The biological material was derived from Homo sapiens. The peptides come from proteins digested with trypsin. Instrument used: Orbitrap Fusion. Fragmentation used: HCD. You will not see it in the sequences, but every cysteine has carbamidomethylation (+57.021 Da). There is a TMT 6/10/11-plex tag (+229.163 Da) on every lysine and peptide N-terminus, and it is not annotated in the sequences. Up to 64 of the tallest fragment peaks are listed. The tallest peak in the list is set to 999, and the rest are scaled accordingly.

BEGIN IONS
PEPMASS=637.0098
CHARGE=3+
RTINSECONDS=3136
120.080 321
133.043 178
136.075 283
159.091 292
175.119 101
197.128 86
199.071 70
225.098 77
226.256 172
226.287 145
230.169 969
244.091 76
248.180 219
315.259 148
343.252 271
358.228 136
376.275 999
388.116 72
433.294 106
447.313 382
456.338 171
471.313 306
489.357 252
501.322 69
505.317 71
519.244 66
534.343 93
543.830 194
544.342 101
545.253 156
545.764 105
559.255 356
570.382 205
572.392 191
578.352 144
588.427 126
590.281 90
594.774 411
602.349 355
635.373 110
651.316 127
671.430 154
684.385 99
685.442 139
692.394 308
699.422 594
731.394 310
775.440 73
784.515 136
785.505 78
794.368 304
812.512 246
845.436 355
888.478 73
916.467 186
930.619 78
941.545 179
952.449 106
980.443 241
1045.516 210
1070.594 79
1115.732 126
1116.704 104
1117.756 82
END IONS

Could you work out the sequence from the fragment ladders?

In neutral form, the 3+ precursor at m/z 637.0098 has a mass of 1908.008 Da.

y ions, from the C-terminus, starting at water plus a proton (19.018):
y1 376.275: +357.257 = K(+229.16)
y2 447.313: +71.038 = A
y3 578.352: +131.039 = M
y4 635.373: +57.021 = G
y5 692.394: +57.021 = G
MH+ - last y ion: 1216.62 = a gap (residues unknown)

b ions in order from the N-terminus, measured from a proton (1.007):
b1 343.252: +342.245 = L/I with the terminal +229.16
b2 456.338: +113.086 = L/I
b3 570.382: +114.044 = N
b4 699.422: +129.040 = E
b5 812.512: +113.090 = L/I
b6 941.545: +129.033 = E
b7 1070.594: +129.049 = E

b 1070.594 plus y 692.394 differs from the neutral mass plus two protons by 147.03 = M(+15.99)

The matched sequence, LINEIEEM[+15.9949]GGMAK, has a theoretical mass of 1908.010 Da. Note that the steps do not separate L from I.

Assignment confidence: confident, 99%
Fragment matches: intact tag 230.169 | a1 315.259 | b1 343.252 | y1 376.275 | y2 447.313 | b2 456.338 | b3 570.382 | y3 578.352 | y4 635.373 | a4 671.430 | y5 692.394 | b4 699.422 | a5 784.515 | b5 812.512 | b6 941.545 | b7 1070.594